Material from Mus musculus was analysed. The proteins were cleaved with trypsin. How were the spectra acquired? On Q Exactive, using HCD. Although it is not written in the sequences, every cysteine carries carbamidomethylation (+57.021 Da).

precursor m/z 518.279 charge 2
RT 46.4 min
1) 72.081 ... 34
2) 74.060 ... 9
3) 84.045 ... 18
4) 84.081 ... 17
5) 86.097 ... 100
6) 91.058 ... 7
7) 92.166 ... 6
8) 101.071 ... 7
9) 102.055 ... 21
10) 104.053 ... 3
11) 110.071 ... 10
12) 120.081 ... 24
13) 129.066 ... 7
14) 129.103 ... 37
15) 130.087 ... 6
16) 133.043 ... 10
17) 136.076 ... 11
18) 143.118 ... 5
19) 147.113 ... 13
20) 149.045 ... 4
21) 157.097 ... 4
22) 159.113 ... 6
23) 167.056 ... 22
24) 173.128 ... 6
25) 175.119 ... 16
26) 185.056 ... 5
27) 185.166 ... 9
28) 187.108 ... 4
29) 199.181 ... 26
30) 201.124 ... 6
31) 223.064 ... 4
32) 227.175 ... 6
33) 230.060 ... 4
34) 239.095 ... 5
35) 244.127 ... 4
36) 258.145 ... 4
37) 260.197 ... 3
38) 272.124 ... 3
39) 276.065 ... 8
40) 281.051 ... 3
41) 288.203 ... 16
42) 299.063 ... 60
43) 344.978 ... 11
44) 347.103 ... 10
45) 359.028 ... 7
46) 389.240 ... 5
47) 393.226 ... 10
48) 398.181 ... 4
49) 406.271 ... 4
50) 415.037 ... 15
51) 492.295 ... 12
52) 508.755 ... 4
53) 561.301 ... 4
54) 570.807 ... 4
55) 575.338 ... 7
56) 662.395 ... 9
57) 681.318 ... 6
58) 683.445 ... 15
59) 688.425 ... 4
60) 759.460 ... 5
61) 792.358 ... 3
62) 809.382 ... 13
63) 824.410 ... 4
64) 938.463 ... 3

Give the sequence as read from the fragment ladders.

Precursor neutral mass is 1034.543 Da (m/z 518.279, charge state 2+).

y series, read from the C-terminus, starting from water plus a proton (19.018):
y1 175.119: +156.101 = R
y2 288.203: +113.084 = L/I
y 681.318: +393.115 = residues left unassigned
y 809.382: +128.064 = Q
Whole peptide (MH+) minus the last y ion: 226.17 = a mass that would fit L/I + L/I

Result: {226.17}Q{393.115}LR, incomplete where a mass is shown. Read L as L or I.

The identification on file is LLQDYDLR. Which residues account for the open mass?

226.17 Da is LL, whose residues add up to 226.168.
393.115 Da is DYD, whose residues add up to 393.117.
Peptide mass: 1034.540 Da (calculated).

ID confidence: 98%
Annotation: [(84.045, "Q-NH3 immonium"), (86.097, "L/I immonium"), (101.071, "Q immonium"), (136.076, "Y immonium"), (175.119, "y1"), (199.181, "a2"), (227.175, "b2"), (288.203, "y2"), (681.318, "y5"), (792.358, "y6-NH3"), (809.382, "y6")]
Apparently also in the isolation window: CDAISVLEK, charge 2, m/z 517.77; its peaks: y1 147.113, b2 276.065, b3 347.103, y3 389.240, y5 575.338, y6 688.425, y7 759.460